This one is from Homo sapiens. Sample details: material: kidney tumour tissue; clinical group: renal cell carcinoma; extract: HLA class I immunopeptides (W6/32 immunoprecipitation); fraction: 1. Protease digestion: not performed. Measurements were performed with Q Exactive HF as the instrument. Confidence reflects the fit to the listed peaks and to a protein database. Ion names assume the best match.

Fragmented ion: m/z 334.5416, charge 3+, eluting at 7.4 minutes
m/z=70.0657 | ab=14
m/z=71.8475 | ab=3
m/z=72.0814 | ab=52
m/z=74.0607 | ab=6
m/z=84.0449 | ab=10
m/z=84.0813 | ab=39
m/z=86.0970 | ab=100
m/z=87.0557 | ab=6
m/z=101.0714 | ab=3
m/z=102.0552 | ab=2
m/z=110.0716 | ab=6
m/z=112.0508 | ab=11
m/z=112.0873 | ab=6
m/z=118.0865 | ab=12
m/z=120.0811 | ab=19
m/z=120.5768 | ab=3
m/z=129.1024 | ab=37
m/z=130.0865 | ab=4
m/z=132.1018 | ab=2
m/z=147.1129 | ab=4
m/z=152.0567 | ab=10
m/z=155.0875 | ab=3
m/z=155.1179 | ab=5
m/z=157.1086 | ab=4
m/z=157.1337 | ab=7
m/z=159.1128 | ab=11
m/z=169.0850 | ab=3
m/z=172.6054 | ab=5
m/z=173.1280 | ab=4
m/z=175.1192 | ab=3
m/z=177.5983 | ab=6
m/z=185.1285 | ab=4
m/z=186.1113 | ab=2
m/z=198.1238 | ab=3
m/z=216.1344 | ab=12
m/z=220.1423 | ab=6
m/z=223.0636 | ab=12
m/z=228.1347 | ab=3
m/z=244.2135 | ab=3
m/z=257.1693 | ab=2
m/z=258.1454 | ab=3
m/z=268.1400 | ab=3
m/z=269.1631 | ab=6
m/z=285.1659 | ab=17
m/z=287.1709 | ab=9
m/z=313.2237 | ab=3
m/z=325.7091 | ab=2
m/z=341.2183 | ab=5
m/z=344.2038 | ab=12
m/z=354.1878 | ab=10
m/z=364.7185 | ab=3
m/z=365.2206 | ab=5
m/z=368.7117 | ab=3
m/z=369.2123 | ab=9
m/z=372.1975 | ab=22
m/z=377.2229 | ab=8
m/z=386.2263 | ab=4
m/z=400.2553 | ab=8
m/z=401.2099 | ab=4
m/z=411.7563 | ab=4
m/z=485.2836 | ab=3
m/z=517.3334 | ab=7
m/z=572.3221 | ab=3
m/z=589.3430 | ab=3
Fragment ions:
imm V: 72.0814
imm Q-NH3: 84.0449
imm K-NH3: 84.0813
imm L/I: 86.0970
imm Q: 101.0714
imm R-NH3: 112.0873
y1+: 118.0865
AL-CO internal: 157.1337
b3-H2O++: 177.5983
AL internal: 185.1285
SK-H2O internal: 198.1238
SK internal: 216.1344
a2+: 257.1693
b2-NH3+: 268.1400
b2+: 285.1659
SKA internal: 287.1709
KAL internal: 313.2237
a3+: 344.2038
b3-H2O+: 354.1878
b3+: 372.1975
b7-H2O++: 377.2229
b7++: 386.2263
ISKA internal: 400.2553
b4+: 485.2836
y5+: 517.3334
b5+: 572.3221
Candidate peptides:
1. RQSISKALV (very strong, 99%)
Modifications: none | Elemental formula: C43H80N14O13 | Precursor error: +0.0 ppm | Intensity explained: 60% | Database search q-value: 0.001 | Source protein: Small ribosomal subunit protein uS9 (RPS16, P62249) | Location: 85-93 | Order not fixed by the main ion series: R1-Q2, K6-A7